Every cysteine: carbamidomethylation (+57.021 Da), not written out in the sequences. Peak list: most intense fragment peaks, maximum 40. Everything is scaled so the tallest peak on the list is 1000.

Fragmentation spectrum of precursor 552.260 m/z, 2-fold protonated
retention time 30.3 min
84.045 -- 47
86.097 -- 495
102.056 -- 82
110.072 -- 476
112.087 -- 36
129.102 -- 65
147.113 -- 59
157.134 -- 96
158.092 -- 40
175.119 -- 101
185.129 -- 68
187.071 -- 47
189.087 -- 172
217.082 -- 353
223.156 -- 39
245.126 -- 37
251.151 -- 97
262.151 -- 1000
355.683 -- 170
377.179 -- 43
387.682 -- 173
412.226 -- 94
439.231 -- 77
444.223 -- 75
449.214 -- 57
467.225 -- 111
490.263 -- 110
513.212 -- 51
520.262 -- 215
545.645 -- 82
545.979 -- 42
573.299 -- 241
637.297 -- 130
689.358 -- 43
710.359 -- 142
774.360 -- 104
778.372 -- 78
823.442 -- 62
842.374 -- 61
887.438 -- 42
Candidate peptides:
- SELHM[+15.9949]LDSR 99%
Theoretical neutral mass: 1102.5077 Da | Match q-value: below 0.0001 | Species: Paracoccus denitrificans | Residues the ladder does not order: S1-E2
Marked peaks: 84.045 = imm E-18, 86.097 = imm L/I, 102.056 = imm E, 110.072 = imm H, 112.087 = imm R-17, 158.092 = y1-17, 175.119 = y1, 189.087 = a2, 217.082 = b2, 223.156 = internal-LH-28, 245.126 = y2-17, 251.151 = internal-LH, 262.151 = y2, 355.683 = y6-64^2, 377.179 = y3, 387.682 = y6^2, 412.226 = y7-64^2, 439.231 = a4, 444.223 = y7^2, 449.214 = b4-18, 467.225 = b4, 490.263 = y4, 513.212 = internal-HM[+15.9949]LD, 520.262 = p-64^2, 573.299 = y5-64, 637.297 = y5, 710.359 = y6-64, 774.360 = y6, 778.372 = b7-64, 823.442 = y7-64, 842.374 = b7, 887.438 = y7

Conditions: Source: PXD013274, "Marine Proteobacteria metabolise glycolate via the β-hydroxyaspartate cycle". Sample origin: Paracoccus denitrificans PD1222. Recorded for this sample: strain: PD1222; material: cells; time: mid-exponential phase; extract: SDS lysate, tryptic peptides (SP3). Digestion protease: trypsin. The instrument was Q Exactive.